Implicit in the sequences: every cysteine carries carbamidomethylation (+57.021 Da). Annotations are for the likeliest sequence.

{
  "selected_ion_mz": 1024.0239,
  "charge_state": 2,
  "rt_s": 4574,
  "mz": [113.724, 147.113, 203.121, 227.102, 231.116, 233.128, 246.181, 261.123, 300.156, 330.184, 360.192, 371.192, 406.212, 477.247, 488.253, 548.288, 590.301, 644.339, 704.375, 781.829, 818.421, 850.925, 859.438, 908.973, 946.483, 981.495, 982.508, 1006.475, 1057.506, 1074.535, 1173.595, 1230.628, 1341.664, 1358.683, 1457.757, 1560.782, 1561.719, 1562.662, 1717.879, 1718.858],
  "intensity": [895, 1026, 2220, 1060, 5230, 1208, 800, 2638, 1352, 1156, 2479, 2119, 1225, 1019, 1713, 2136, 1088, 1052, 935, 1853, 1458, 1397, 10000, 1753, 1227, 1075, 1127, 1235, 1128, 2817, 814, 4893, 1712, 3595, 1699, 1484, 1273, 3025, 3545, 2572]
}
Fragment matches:
147.113,y1
246.181,y2
406.212,y3
477.247,y4
548.288,y5
704.375,y7
818.421,y8
946.483,y9
1074.535,y10
1173.595,y11
1230.628,y12
1358.683,y13
1457.757,y14
1717.879,y16
859.438,y16++
908.973,y17++
231.116,b2
330.184,b3
590.301,b5
1057.506,y10-NH3
1341.664,y13-NH3
850.925,y16-NH3++
203.121,a2
233.128,int. PY-CO
261.123,int. PY
360.192,int. VPY
488.253,int. PYVQ
644.339,int. PYVQGV
Call: MVVPYVQGVQQNGVAACVK - 99%
Mass error: -2.8 ppm | Intensity explained: 76% | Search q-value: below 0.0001 | Stretches of unproven order: M1-V2, P4-Y5, G13-V14

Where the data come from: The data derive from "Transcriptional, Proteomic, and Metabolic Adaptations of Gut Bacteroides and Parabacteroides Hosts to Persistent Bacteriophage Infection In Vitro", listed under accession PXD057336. Digestion protease: trypsin. Fragmentation was carried out by HCD, with Orbitrap Exploris 480 as the instrument.